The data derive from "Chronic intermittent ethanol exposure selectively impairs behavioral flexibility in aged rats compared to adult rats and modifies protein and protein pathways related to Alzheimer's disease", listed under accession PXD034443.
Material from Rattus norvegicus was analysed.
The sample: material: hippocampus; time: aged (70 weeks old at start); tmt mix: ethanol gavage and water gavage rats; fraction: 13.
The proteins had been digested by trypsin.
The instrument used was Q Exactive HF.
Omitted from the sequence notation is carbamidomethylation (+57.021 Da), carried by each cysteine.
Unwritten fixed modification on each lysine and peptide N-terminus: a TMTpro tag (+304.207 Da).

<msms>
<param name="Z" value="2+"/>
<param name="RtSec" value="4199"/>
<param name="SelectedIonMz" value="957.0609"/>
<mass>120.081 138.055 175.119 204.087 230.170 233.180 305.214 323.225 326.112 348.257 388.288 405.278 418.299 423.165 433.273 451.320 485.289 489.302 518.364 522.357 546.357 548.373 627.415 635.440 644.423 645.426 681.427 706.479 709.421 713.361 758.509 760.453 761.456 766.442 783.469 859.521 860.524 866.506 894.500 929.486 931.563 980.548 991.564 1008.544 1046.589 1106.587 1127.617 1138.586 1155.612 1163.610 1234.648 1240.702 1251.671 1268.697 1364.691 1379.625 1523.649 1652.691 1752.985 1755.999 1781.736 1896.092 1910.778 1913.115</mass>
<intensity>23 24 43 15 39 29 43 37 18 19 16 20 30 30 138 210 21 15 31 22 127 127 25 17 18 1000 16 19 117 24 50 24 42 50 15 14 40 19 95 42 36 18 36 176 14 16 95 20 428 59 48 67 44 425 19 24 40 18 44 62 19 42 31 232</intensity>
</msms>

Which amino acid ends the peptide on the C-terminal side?
It is lysine (K).

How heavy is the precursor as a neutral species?
1912.107 Da, the result of (m/z minus 1.00728) times 2.

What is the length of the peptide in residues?
It has 11 residues.

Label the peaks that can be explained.
451.32: y(1)
548.37: y(2)
645.43: y(3)
758.51: y(4)
433.27: b(1)
546.36: b(2)
709.42: b(3)
766.44: b(4)
894.50: b(5)
1008.54: b(6)
1155.61: b(7)
1268.70: b(8)
627.42: y(3)-H2O
1138.59: b(7)-NH3
1251.67: b(8)-NH3
405.28: a(1)
518.36: a(2)
681.43: a(3)
866.51: a(5)
980.55: a(6)
1127.62: a(7)
1240.70: a(8)
1913.12: precursor
120.08: imm. F
305.21: tag ion

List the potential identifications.
  QIYGQNFIPPK (very strong)

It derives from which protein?
Plasma membrane calcium-transporting ATPase 3 (Atp2b3, Q64568), residues 83 to 93.

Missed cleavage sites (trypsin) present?
The peptide contains none.